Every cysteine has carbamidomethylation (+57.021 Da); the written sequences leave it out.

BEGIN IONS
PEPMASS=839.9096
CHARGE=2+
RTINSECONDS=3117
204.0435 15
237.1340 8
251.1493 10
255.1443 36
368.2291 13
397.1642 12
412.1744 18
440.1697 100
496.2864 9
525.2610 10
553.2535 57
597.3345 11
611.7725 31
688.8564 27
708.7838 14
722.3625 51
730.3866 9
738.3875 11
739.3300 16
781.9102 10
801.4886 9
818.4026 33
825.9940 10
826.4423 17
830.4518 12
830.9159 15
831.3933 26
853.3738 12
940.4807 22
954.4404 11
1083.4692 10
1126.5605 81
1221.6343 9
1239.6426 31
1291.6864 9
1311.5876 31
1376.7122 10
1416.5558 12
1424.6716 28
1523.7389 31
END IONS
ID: (+43.01)-CVHIWNTQTGALVH (almost certain)
Modifications: carbamylation on the N-terminus
Elemental formula: C73H111N23O21S
Monoisotopic mass: 1677.8046 Da
Explained intensity: 76%
Backbone bonds with an ion: 11 of 13
Protein: F-box-like/WD repeat-containing protein TBL1XR1 (TBL1XR1, Q9BZK7)
Location: 465-478
Neutral mass: 1677.805 Da
Peak labels:
204.0435 b1
237.1340 y2-18
251.1493 internal-HI
255.1443 y2
368.2291 y3
412.1744 a3
440.1697 b3
496.2864 y5
525.2610 a4
553.2535 b4
597.3345 y6
611.7725 b10-18(2+)
688.8564 y12(2+)
738.3875 y13(2+)
739.3300 b5
826.4423 y8
831.3933 parent-17(2+)
853.3738 b6
940.4807 y9
1126.5605 y10
1221.6343 y11-18
1239.6426 y11
1311.5876 b11
1376.7122 y12
1424.6716 b12
1523.7389 b13

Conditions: Sample organism: Homo sapiens. Sample details: strain: BT-474; material: cultured breast cancer cells; extract: full proteome, hydrophilic strong anion exchange fractionation; fraction: 8. Note that fragmentation was by HCD.